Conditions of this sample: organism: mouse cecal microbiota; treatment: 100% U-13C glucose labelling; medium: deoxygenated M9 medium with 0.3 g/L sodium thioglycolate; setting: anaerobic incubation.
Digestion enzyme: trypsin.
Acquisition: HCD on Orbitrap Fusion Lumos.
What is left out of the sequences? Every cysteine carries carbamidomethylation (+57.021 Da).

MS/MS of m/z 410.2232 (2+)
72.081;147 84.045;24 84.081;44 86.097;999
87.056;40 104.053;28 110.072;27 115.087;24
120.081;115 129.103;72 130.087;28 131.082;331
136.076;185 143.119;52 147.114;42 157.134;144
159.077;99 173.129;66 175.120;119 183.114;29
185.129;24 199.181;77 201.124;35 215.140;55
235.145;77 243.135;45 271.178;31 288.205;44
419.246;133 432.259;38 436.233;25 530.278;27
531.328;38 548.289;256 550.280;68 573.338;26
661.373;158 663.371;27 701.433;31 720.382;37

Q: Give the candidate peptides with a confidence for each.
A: SAIEMIR (0.99)

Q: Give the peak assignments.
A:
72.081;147 [unassigned] 84.045;24 [imm E-H2O] 84.081;44 [unassigned] 86.097;999 [imm L/I]
87.056;40 [unassigned] 104.053;28 [imm M] 110.072;27 [unassigned] 115.087;24 [unassigned]
120.081;115 [unassigned] 129.103;72 [unassigned] 130.087;28 [unassigned] 131.082;331 [a2]
136.076;185 [unassigned] 143.119;52 [unassigned] 147.114;42 [unassigned] 157.134;144 [internal AI-CO]
159.077;99 [b2] 173.129;66 [unassigned] 175.120;119 [y1] 183.114;29 [unassigned]
185.129;24 [internal AI] 199.181;77 [unassigned] 201.124;35 [unassigned] 215.140;55 [internal IE-CO]
235.145;77 [unassigned] 243.135;45 [internal IE] 271.178;31 [y2-NH3] 288.205;44 [y2]
419.246;133 [y3] 432.259;38 [unassigned] 436.233;25 [unassigned] 530.278;27 [y4-H2O]
531.328;38 [unassigned] 548.289;256 [y4] 550.280;68 [unassigned] 573.338;26 [unassigned]
661.373;158 [y5] 663.371;27 [unassigned] 701.433;31 [unassigned] 720.382;37 [unassigned]

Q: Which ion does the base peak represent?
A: The peak at m/z 86.097 belongs to imm L/I, i.e. the immonium ion of leucine or isoleucine.

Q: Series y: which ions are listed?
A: y1, y2, y3, y4 and y5.

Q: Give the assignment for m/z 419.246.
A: Peak at m/z 419.246, assigned y3: the last 3 residues (MIR), charge 1+.